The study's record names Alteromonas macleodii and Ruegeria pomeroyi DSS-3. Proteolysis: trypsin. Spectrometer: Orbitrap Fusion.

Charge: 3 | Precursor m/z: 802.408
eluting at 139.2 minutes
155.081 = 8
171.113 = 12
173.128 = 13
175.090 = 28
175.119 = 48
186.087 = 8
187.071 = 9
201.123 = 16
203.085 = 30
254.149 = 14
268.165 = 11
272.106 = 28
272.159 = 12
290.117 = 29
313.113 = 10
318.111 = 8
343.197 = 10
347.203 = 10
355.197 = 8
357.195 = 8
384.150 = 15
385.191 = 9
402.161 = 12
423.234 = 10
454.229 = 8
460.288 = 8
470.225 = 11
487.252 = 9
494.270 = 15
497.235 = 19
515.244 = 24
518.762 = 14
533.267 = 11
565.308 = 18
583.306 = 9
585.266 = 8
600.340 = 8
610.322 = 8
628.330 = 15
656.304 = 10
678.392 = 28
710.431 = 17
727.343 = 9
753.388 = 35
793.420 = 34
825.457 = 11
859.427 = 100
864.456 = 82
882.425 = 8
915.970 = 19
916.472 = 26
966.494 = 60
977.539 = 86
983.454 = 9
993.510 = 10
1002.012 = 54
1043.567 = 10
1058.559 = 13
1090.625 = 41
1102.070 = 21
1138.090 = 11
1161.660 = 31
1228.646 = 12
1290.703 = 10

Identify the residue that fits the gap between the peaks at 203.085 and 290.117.
It works out to 87.032, which fits serine (S) (residue mass 87.032).

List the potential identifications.
MASLATLPDQLLDRAFETAADR - 99%

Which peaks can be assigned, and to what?
* 175.119 = y1
* 533.267 = y5
* 518.762 = y9²⁺
* 753.388 = y13²⁺
* 859.427 = y15²⁺
* 915.970 = y16²⁺
* 966.494 = y17²⁺
* 1002.012 = y18²⁺
* 1102.070 = y20²⁺
* 203.085 = b2
* 290.117 = b3
* 272.106 = b3-H2O
* 385.191 = b4-H2O
* 175.090 = a2
* 254.149 = int(ASL-H2O)
* 272.159 = int(ASL)
* 343.197 = int(ASLA)
* 454.229 = int(LPDQ)
* 916.472 = y16²⁺ iso1
Looks chimeric with: IGGSEALLADLAATFR/2 at m/z 802.94, with b2 171.113, y3 423.234, y4 494.270, b6 515.244, y5 565.308, b7 628.330, y6 678.392, y7 793.420, y8 864.456, y9 977.539, y10 1090.625, y11 1161.660, y12 1290.703